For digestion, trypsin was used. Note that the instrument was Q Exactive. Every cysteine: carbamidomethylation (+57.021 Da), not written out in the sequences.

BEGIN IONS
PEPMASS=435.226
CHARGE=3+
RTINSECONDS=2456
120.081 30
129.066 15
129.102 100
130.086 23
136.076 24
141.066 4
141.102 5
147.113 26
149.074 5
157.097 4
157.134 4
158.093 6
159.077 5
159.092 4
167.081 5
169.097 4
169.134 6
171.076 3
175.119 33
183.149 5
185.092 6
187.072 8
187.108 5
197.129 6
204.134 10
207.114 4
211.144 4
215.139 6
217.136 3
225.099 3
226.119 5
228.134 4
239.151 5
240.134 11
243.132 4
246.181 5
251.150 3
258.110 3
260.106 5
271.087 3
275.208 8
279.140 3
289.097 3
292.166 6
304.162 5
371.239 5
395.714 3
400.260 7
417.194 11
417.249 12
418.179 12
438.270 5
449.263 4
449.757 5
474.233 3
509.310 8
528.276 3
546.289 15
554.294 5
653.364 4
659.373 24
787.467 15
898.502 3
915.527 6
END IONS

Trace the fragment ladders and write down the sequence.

Taking the precursor at m/z 435.226 with its charge of 3+, we get a neutral mass of 1302.656 Da.

y ions: C-terminus first, starting mass water plus a proton (19.018):
y1 175.119: +156.101 = R
y2 304.162: +129.043 = E
y3 417.249: +113.087 = L/I
y4 546.289: +129.040 = E
y5 659.373: +113.084 = L/I
y6 787.467: +128.094 = K
y7 915.527: +128.060 = Q
From the final y ion to the full peptide (MH+): 388.14 = a gap, not read here

The b-ion series, read from the N-terminus, with a start of 1.007 (one proton):
b? 129.066: +128.059 = a gap, perhaps Q, or A + G
b? 258.110: +129.044 = E

The complement of y 915.527 lies 131.03 from b 258.110: M

These steps get as far as (128.059 Da)EMQKLELER, leaving the gaps open. I and L are not distinguished.

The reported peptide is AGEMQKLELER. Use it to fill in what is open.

128.059 Da is AG, whose residues add up to 128.059.
Whole peptide: calculated 1302.660 Da, measured 1302.656.

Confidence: almost certain
Labelled peaks: 129.066 b2 | 158.093 y1-NH3 | 175.119 y1 | 258.110 b3 | 304.162 y2 | 417.249 y3 | 449.263 y7-H2O^2+ | 449.757 y7-NH3^2+ | 528.276 y4-H2O | 546.289 y4 | 659.373 y5 | 787.467 y6 | 898.502 y7-NH3 | 915.527 y7